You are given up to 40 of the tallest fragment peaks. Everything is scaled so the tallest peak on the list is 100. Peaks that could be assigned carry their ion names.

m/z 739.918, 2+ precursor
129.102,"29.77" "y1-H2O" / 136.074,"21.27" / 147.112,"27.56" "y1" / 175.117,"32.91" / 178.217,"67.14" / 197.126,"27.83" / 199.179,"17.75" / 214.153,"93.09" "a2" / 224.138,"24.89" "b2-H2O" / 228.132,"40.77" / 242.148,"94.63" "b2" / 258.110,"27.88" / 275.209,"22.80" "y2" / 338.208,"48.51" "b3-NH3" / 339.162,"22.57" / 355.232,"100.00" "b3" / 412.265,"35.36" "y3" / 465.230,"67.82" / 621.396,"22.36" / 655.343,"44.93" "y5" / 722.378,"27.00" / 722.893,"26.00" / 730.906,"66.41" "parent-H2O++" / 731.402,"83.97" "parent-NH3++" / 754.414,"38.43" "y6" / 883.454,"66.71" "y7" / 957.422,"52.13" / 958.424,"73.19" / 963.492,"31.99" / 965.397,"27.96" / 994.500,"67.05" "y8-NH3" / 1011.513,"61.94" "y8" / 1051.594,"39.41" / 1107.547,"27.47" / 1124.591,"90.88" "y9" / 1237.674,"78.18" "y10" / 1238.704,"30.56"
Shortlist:
1) QLLLQEVENHKK: 0.99
Mods: none
Chemical formula: C65H111N19O20
Calculated monoisotopic mass: 1477.8253 Da
Share of listed intensity explained: 61%
Bonds covered: 9 of 11
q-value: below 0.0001
Source protein: Vesicle transport protein SEC20 (BNIP1, Q12981)
Observed mass: 1477.821 Da
Residues the ladder does not order: Q1-L2, E8-N9

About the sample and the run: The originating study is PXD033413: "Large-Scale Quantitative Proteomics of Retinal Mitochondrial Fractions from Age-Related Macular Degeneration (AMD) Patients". The origin of the sample is Homo sapiens. Sample details: material: retinal pigment epithelium, organelle-enriched fraction; clinical group: no AMD (Minnesota Grading System stage 1). The protease used was trypsin. Recorded on Orbitrap Fusion Lumos.